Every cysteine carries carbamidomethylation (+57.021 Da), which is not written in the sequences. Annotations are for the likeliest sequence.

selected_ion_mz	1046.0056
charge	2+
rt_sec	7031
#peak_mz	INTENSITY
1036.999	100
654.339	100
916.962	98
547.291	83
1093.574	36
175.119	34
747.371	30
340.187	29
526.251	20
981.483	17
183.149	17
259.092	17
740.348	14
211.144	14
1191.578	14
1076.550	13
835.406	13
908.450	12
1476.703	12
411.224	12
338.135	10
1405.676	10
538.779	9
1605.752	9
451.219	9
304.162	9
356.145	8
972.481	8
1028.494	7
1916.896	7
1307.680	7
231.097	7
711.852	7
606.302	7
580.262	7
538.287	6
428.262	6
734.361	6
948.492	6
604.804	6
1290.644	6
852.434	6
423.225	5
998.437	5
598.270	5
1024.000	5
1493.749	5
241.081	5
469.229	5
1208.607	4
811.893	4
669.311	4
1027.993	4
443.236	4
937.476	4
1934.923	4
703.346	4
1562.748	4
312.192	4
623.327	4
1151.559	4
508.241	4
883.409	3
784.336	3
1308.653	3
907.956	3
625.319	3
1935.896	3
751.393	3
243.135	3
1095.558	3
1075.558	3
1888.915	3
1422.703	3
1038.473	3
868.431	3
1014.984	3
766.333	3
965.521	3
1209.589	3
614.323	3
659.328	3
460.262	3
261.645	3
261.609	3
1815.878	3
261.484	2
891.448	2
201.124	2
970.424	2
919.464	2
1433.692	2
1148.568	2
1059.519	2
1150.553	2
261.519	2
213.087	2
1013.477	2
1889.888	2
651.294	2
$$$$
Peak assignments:
| m/z | ion |
|---|---|
| 175.119 | y(1) +R |
| 304.162 | y(2) +E |
| 460.262 | y(3) +R |
| 623.327 | y(4) +Y |
| 751.393 | y(5) +Q |
| 852.434 | y(6) +T |
| 965.521 | y(7) +L |
| 1093.574 | y(8) +Q |
| 547.291 | y(8)++ |
| 1208.607 | y(9) +D |
| 604.804 | y(9)++ |
| 1307.680 | y(10) +V |
| 654.339 | y(10)++ |
| 1422.703 | y(11) +D |
| 711.852 | y(11)++ |
| 1493.749 | y(12) +A |
| 747.371 | y(12)++ |
| 811.893 | y(13)++ +E |
| 868.431 | y(14)++ +L |
| 916.962 | y(15)++ +P |
| 981.483 | y(16)++ +E |
| 259.092 | b(2) +EE |
| 356.145 | b(3) +P |
| 469.229 | b(4) +L |
| 598.270 | b(5) +E |
| 669.311 | b(6) +A |
| 784.336 | b(7) +D |
| 883.409 | b(8) +V |
| 998.437 | b(9) +D |
| 1916.896 | b(16) |
| 443.236 | y(3)-NH3 |
| 606.302 | y(4)-NH3 |
| 734.361 | y(5)-NH3 |
| 835.406 | y(6)-NH3 |
| 948.492 | y(7)-NH3 |
| 1075.558 | y(8)-H2O |
| 1076.550 | y(8)-NH3 |
| 538.287 | y(8)-H2O++ |
| 538.779 | y(8)-NH3++ |
| 1191.578 | y(9)-NH3 |
| 1290.644 | y(10)-NH3 |
| 1405.676 | y(11)-NH3 |
| 703.346 | y(11)-NH3++ |
| 1476.703 | y(12)-NH3 |
| 1605.752 | y(13)-NH3 |
| 1815.878 | y(15)-NH3 |
| 907.956 | y(15)-H2O++ |
| 908.450 | y(15)-NH3++ |
| 972.481 | y(16)-H2O++ |
| 241.081 | b(2)-H2O |
| 338.135 | b(3)-H2O |
| 451.219 | b(4)-H2O |
| 580.262 | b(5)-H2O |
| 651.294 | b(6)-H2O |
| 766.333 | b(7)-H2O |
| 231.097 | a(2) |
| 1036.999 | p-H2O++ |
| 183.149 | internal-PL-CO |
| 211.144 | internal-PL |
| 243.135 | internal-LE |
| 340.187 | internal-EPL |
| 411.224 | internal-PLEA |
| 526.251 | internal-PLEAD |
| 625.319 | internal-PLEADV |
Putative peptide: EEPLEADVDQLTQYRER
Estimated probability: 0.99
Intensity explained: 88%; Backbone bonds with an ion: 16 of 16; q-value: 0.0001; Measured neutral mass: 2089.997 Da; Order not fixed by the main ion series: none

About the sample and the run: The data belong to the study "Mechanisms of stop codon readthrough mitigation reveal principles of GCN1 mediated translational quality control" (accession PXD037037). Organisms in this study: Caenorhabditis elegans and Homo sapiens. The proteins had been digested by trypsin. Data were collected with HCD fragmentation on Q Exactive HF.